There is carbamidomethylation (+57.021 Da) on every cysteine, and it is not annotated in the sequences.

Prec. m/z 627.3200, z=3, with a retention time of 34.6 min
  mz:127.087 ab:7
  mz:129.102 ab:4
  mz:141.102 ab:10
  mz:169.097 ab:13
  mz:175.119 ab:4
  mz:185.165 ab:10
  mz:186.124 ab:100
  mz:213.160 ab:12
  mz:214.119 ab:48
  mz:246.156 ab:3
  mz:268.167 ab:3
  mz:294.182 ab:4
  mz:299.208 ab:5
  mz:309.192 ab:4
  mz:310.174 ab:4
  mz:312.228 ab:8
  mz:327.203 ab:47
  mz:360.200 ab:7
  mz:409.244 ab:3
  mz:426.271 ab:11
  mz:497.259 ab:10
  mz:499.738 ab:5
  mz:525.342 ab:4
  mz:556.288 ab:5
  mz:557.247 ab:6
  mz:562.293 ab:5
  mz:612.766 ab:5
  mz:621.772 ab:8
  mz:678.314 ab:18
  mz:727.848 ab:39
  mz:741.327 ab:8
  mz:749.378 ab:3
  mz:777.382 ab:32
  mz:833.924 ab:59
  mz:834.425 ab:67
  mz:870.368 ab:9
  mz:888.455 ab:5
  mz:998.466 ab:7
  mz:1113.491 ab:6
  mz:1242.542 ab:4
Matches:
* NVLVVLEDKEDEHNAR | 0.99
Calculated mass: 1878.9436 Da
Precursor mass error: -2.9 ppm
Source protein: KN motif and ankyrin repeat domain-containing protein 4 (KANK4, Q5T7N3)
Residues: 256-271
Protein's organism: Homo sapiens
Order taken from the database: N1-V2, D11-E12
Labelled peaks:
y1	175.119
y2	246.156
y3	360.200
y4	497.259
y6	741.327
y7	870.368
y8	998.466
y8 2+	499.738
y9	1113.491
y9 2+	557.247
y10	1242.542
y10 2+	621.772
y11 2+	678.314
y12 2+	727.848
y13 2+	777.382
y14 2+	833.924
y14 3+	556.288
b2	214.119
b3	327.203
b4	426.271
b5	525.342
y10-H2O 2+	612.766
b3-H2O	309.192
b3-NH3	310.174
b4-NH3	409.244
a2	186.124
a3	299.208
int(VL-CO)	185.165
int(VL)	213.160
int(VLV)	312.228
y14 2+ iso1	834.425

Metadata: Organism(s): Homo sapiens. Precursor fragmentation: HCD.